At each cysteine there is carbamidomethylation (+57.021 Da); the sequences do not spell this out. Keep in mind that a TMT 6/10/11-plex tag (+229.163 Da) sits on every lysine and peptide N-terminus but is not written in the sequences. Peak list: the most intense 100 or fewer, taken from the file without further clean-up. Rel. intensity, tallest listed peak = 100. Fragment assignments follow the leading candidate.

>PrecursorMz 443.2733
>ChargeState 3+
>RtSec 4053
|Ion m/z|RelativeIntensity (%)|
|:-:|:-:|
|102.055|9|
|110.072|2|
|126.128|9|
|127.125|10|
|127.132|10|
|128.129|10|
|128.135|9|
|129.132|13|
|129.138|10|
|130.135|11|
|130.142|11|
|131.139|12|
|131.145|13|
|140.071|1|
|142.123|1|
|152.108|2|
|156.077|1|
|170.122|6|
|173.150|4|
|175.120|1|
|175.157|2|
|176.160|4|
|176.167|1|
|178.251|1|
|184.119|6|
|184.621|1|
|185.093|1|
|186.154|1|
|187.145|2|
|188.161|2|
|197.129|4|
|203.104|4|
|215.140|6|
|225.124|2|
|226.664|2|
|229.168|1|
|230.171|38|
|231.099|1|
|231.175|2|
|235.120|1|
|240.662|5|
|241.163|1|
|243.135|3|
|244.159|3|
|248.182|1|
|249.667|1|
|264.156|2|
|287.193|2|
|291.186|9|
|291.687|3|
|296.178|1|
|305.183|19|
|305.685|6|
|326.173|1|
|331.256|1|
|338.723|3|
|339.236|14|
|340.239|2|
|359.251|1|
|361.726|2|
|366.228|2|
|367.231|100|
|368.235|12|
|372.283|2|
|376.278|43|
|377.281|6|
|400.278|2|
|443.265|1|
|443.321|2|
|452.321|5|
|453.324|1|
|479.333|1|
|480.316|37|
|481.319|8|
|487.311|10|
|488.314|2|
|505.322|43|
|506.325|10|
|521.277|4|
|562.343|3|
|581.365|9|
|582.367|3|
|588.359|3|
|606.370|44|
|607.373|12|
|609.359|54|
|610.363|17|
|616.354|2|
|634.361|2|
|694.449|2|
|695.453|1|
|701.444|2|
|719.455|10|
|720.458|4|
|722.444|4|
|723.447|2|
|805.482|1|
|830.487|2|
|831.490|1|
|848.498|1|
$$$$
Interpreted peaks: 102.06: imm. E, 110.07: imm. H, 126.13: reporter ion, 127.13: reporter ion, 127.13: reporter ion, 128.13: reporter ion, 128.14: reporter ion, 129.13: reporter ion, 129.14: reporter ion, 130.14: reporter ion, 130.14: reporter ion, 131.14: reporter ion, 131.15: reporter ion, 184.12: b1++, 184.62: b1++ isotope, 187.15: int. LT-CO, 197.13: int. LT-H2O, 203.10: int. TE-CO, 215.14: int. LT, 225.12: int. LE-H2O, 230.17: whole tag, 231.10: int. TE, 231.18: whole tag isotope, 240.66: b2++, 241.16: b2++ isotope, 243.14: int. LE, 244.16: y2-H2O++, 296.18: b3-H2O++, 305.18: b3++, 305.69: b3++ isotope, 339.24: a1, 340.24: a1 isotope, 359.25: y1-NH3, 361.73: b4++, 367.23: b1, 368.24: b1 isotope, 376.28: y1, 377.28: y1 isotope, 452.32: a2, 453.32: a2 isotope, 480.32: b2, 481.32: b2 isotope, 487.31: y2-H2O, 488.31: y2-H2O isotope, 505.32: y2, 506.33: y2 isotope, 581.37: a3, 582.37: a3 isotope, 588.36: y3-H2O, 606.37: y3, 607.37: y3 isotope, 609.36: b3, 610.36: b3 isotope, 694.45: a4, 695.45: a4 isotope, 701.44: y4-H2O, 719.46: y4, 720.46: y4 isotope, 722.44: b4, 723.45: b4 isotope, 805.48: b5-H2O, 830.49: y5-H2O, 831.49: y5-H2O isotope, 848.50: y5
Ranked matches:
1) HLELTEK [50%]
2) HLEITEK [50%]
Measured neutral mass: 1326.798 Da

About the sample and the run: The sample was taken from Desulfitobacterium hafniense DCB-2. The sample: strain: DCB-2; material: cells; extract: OFF-Gel peptide fraction; fraction: 05. Digested with trypsin. Spectra were acquired by HCD fragmentation; the instrument was Orbitrap Fusion Lumos.